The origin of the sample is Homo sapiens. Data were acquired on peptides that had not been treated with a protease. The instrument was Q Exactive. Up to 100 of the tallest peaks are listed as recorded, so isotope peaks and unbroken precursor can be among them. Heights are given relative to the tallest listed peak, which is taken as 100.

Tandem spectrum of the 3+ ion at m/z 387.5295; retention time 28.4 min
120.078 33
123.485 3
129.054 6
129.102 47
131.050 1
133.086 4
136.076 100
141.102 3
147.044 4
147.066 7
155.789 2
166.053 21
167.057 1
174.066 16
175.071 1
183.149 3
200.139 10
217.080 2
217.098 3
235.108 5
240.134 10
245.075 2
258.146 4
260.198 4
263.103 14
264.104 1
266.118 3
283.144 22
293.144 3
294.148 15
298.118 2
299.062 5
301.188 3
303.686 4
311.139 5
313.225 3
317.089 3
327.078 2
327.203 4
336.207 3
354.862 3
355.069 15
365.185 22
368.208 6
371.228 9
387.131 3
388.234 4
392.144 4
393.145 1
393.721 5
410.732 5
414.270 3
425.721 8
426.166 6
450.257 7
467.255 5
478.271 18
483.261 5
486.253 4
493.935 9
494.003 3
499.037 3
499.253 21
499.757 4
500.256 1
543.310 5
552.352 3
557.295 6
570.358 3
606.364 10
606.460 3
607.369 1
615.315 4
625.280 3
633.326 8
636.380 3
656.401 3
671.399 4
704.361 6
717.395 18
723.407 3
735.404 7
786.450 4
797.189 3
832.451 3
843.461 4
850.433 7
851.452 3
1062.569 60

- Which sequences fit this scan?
  YFDEKIAKM(+15.99) - 0.99

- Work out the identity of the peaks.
  136.076  immonium Y
166.053  y1+
167.057  y1+ 13C
200.139  int AK
217.080  int DE-CO
235.108  int FD-CO
240.134  int EK-H2O
245.075  int DE
258.146  int EK
263.103  int FD
264.104  int FD 13C
283.144  a2+
294.148  y2+
301.188  y3-CH4SO+
303.686  y5++
311.139  b2+
313.225  int KIA
336.207  y6-CH4SO++
365.185  y3+
368.208  y6++
371.228  int EKI
392.144  int FDE
393.145  int FDE 13C
393.721  y7-CH4SO++
414.270  y4-CH4SO+
425.721  y7++
426.166  b3+
467.255  y8-CH4SO++
478.271  y4+
486.253  int DEKI
499.253  y8++
499.757  y8++ 13C
500.256  y8++ 13C2
606.364  y5+
607.369  y5+ 13C
717.395  y6-H2O+
735.404  y6+
850.433  y7+

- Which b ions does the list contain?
  b2 and b3.

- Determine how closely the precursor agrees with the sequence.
  Error in ppm: +7.2 (calculated m/z 387.5267).

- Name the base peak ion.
  The annotation at m/z 136.076 is immonium Y, which stands for the immonium ion of tyrosine.

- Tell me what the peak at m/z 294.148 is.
  The ion observed at m/z 294.148 is y2+. It represents the last 2 residues (KM), charge 1+.